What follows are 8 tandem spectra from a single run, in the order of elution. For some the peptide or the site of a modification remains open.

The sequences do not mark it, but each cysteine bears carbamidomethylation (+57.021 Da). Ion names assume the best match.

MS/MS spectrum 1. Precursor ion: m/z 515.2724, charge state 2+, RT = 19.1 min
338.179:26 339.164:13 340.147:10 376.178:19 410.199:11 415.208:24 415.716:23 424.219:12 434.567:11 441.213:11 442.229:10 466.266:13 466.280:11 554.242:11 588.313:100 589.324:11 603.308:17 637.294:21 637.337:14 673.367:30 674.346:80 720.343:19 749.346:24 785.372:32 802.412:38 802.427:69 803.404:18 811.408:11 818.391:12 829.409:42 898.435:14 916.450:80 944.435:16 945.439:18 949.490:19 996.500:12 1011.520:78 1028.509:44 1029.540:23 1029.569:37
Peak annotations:
m/z 376.178: y3 +NN[Deamidated]K
m/z 603.308: y5 +NL
m/z 674.346: y6 +A
m/z 802.412: y7 +Q
m/z 785.372: y7-NH3
m/z 338.179: b3-H2O
m/z 339.164: b3-NH3
m/z 410.199: b4-NH3
m/z 637.337: b6-NH3
Candidate sequences:
1) QVQANLNN[Deamidated]K - 70%
2) QVQANLN[Deamidated]NK - 20%
3) QVQAN[Deamidated]LNNK - 5%

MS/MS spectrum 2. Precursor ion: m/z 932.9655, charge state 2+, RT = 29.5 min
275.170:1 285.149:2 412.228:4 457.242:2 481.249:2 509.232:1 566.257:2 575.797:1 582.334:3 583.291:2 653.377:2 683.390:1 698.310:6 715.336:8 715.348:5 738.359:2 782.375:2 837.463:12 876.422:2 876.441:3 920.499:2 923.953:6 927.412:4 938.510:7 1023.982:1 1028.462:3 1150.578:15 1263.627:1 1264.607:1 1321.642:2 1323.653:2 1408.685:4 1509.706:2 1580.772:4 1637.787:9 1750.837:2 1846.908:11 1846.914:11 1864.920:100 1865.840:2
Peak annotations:
m/z 275.170: y3 +GAK
m/z 412.228: y4 +H
m/z 582.334: y6 +GI
m/z 653.377: y7 +A
m/z 837.463: y9 +PS
m/z 938.510: y10 +T
m/z 1150.578: y12 +PD
m/z 575.797: y12^2
m/z 1264.607: y13 +N
m/z 1321.642: y14 +G
m/z 1408.685: y15 +S
m/z 1509.706: y16 +T
m/z 1580.772: y17 +A
m/z 1637.787: y18 +G
m/z 1750.837: y19 +L
m/z 457.242: b5
m/z 715.336: b8 +SGN
m/z 927.412: b10 +PD
m/z 1028.462: b11 +T
m/z 920.499: y10-H2O
m/z 782.375: y17-NH3^2
m/z 583.291: b7-H2O
m/z 698.310: b8-NH3
m/z 923.953: precursor-H2O^2
m/z 1864.920: precursor
Candidate sequences:
1) NLGATSGNPDTPSAGIHGAK - 99%
Molecular formula: C77H125N25O29 | Bond coverage: 14 of 19 | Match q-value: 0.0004 | Stretches of unproven order: P9-D10, P12-S13, G15-I16, G18-K20

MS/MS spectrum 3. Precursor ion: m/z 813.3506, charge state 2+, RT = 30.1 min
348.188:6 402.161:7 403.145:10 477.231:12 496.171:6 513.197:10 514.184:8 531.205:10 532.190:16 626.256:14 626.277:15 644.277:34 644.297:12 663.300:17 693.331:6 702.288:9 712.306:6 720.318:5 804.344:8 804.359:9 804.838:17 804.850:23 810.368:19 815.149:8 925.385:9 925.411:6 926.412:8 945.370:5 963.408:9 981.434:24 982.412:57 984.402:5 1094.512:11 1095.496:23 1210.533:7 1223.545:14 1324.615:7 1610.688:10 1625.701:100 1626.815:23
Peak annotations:
m/z 348.188: y4
m/z 477.231: y5 +E
m/z 663.300: y7 +GE
m/z 810.368: y8 +F
m/z 925.385: y9 +N[Deamidated]
m/z 982.412: y10 +G
m/z 1095.496: y11 +I
m/z 720.318: y14^2 +NTE
m/z 402.161: b4
m/z 531.205: b5 +E
m/z 963.408: b9
m/z 513.197: b5-H2O
m/z 514.184: b5-NH3
m/z 626.277: b6-H2O
m/z 804.344: precursor-H2O^2
m/z 804.838: precursor-NH3^2
m/z 1625.701: precursor
m/z 403.145: int. EEGS
Candidate sequences:
1) GENTEIGN[Deamidated]FGEEGSGK - 98%
Molecular formula: C66H100N18O30 | Bond coverage: 9 of 15 | Stretches of unproven order: G1-E2, N3-T4, G10-E11, G13-K16

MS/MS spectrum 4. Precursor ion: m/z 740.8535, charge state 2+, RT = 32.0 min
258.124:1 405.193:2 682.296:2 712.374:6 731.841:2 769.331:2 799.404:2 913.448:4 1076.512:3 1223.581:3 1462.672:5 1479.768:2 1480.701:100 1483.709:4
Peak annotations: no ion series assigned
Candidate sequences: not identified

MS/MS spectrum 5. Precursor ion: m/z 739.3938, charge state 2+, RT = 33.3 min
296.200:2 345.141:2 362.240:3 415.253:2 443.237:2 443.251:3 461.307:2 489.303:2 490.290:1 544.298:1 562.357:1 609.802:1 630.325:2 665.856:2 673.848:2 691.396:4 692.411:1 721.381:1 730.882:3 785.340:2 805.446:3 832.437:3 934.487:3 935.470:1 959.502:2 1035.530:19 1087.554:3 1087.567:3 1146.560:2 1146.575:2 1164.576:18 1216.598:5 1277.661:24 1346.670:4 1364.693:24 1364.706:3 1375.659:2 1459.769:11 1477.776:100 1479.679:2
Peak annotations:
m/z 362.240: y3 +SKK
m/z 461.307: y4 +V
m/z 562.357: y5 +T
m/z 691.396: y6 +E
m/z 805.446: y7 +N
m/z 934.487: y8 +E
m/z 1035.530: y9 +T
m/z 1164.576: y10 +E
m/z 1277.661: y11 +I
m/z 1364.693: y12 +S
m/z 443.251: b4
m/z 544.298: b5 +T
m/z 1146.560: y10-H2O
m/z 630.325: y11-H2O^2
m/z 1346.670: y12-H2O
m/z 673.848: y12-H2O^2
m/z 296.200: b3-H2O
m/z 415.253: a4
m/z 730.882: precursor-NH3^2
m/z 1477.776: precursor
m/z 345.141: int. TEN
Candidate sequences:
1) ISIETENETVSKK - 99%
Molecular formula: C62H108N16O25 | Bond coverage: 10 of 12 | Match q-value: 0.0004 | Stretches of unproven order: S11-K13

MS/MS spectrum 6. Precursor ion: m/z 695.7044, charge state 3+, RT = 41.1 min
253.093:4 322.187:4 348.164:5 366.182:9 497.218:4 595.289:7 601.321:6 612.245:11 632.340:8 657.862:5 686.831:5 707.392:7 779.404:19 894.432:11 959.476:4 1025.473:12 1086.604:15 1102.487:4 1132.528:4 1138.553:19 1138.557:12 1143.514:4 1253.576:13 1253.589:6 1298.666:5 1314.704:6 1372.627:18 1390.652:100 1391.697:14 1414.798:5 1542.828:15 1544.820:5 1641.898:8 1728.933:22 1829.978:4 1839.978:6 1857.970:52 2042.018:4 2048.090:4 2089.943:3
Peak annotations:
m/z 1086.604: y10
m/z 601.321: y11^2 +D
m/z 657.862: y12^2 +I
m/z 707.392: y13^2 +V
m/z 1542.828: y14 +E
m/z 1641.898: y15 +V
m/z 1728.933: y16 +S
m/z 1857.970: y17 +E
Candidate sequences:
1) NIESVEVIDGSGRVVNQ[Deamidated]IR - 50%
2) NIESVEVIDGSGRVVN[Deamidated]QIR - 35%

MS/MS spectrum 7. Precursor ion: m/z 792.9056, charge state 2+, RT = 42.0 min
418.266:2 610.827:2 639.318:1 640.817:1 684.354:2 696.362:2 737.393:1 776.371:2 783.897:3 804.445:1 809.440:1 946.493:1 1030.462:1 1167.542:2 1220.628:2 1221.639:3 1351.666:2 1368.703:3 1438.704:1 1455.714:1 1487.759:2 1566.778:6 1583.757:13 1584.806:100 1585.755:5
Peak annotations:
m/z 418.266: y4
m/z 696.362: y6 +YD
m/z 809.440: y7 +I
m/z 946.493: y8 +H
m/z 1487.759: y13
m/z 639.318: b6
m/z 776.371: b7 +H
m/z 1167.542: b10 +IYD
m/z 640.817: b11^2 +L
m/z 1351.666: b12 +A
m/z 1438.704: b13 +S
m/z 783.897: precursor-H2O^2
m/z 1584.806: precursor
Candidate sequences:
1) PGEQNLHIYDLASK - 90%
Molecular formula: C70H109N19O23 | Bond coverage: 8 of 13 | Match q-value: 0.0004 | Stretches of unproven order: G2-L6, Y9-D10

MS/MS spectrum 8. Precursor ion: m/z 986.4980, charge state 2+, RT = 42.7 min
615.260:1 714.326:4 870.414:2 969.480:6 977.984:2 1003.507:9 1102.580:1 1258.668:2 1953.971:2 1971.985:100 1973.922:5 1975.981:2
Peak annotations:
m/z 1003.507: y8
m/z 1102.580: y9 +V
m/z 1258.668: y11 +GV
m/z 615.260: b6
m/z 714.326: b7 +V
m/z 870.414: b9 +GV
m/z 969.480: b10 +V
m/z 977.984: precursor-NH3^2
m/z 1971.985: precursor
Candidate sequences:
1) PQTAGCVGVVPMQCLQVK - 60%

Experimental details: The sample under study is from Chryseobacterium nematophagum. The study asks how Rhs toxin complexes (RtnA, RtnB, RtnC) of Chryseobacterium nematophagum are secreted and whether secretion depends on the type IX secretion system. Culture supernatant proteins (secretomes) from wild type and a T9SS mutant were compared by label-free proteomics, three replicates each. Sample conditions: material: culture supernatant (secreted proteins); genotype: wild type; time: overnight culture; extract: TCA precipitation. Digestion enzyme: trypsin. Measured on timsTOF HT.